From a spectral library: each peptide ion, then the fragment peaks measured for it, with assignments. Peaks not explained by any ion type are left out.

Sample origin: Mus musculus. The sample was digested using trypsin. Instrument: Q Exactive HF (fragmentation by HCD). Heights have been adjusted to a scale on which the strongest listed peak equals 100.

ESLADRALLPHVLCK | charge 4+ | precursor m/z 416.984
<peaks>
• 102.055 22 [a1]
• 110.071 24 [imm H]
• 129.102 42 [y1-H2O]
• 130.086 30 [y1-NH3]
• 147.113 35 [y1]
• 189.087 5 [a2]
• 199.072 19 [b2-H2O]
• 232.112 8 [y2-H2O]
• 250.123 37 [y2]
• 300.170 15 [y5(2+)]
• 312.156 8 [b3-H2O]
• 316.167 5 [VLC internal]
• 334.186 19 [PHV internal]
• 343.173 12 [ADR internal]
• 348.697 75 [y6(2+)]
• 363.204 25 [y3]
• 383.903 8 [y10(3+)]
• 414.209 9 [ADRA internal]
• 422.245 23 [y11(3+)]
• 445.923 100 [y12(3+)]
• 447.271 11 [LPHV internal]
• 454.314 6 [RALL internal]
• 456.259 15 [LADR internal]
• 462.274 49 [y4]
• 483.619 14 [y13(3+)]
• 550.282 14 [PHVLC internal]
• 599.332 30 [y5]
• 668.381 16 [y12(2+)]
• 696.385 63 [y6]
</peaks>
Certainty: almost certain, 99%